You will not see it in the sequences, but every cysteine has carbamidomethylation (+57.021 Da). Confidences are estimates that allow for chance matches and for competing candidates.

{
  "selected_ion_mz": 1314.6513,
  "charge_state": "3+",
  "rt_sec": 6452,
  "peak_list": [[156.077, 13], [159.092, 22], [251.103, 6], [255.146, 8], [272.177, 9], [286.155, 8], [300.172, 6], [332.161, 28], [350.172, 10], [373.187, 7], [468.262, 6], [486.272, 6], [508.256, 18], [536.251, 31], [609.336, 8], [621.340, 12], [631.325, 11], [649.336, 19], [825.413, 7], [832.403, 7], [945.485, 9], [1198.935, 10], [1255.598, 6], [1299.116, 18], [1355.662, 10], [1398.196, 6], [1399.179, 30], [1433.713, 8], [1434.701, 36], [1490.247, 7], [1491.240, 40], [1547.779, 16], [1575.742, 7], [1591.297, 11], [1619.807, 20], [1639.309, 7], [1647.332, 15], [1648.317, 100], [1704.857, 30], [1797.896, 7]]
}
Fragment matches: y1 (156.08); imm W (159.09); b2 (251.10); y2 (255.15); b3-H2O (332.16); b3 (350.17); SVW internal (373.19); SVWI internal (486.27); a4 (508.26); b4 (536.25); y6 (609.34); a5 (621.34); b5-H2O (631.33); b5 (649.34); b8-H2O (832.40); b9-H2O (945.49); y26²⁺ (1490.25)
Possible identities:
1) YSVWIGGSILASLSTFQQMWITKQEYDEAGPSIVH (probable, 90%)
Precursor error: -0.6 ppm | Bond coverage: 8 of 34 | Species: Homo sapiens | Observed mass: 3940.932 Da | Specificity: one end was not made by the enzyme | Order not fixed by the main ion series: Y1-S2, G6-I9, L10-A29, G30-I33

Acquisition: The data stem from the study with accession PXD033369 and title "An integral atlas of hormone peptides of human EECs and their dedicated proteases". The material is from Homo sapiens. Experimental condition: genotype: PCSK1 and PCSK2 double knockout. Proteolysis: trypsin. Instrument for these spectra: Orbitrap Exploris 480.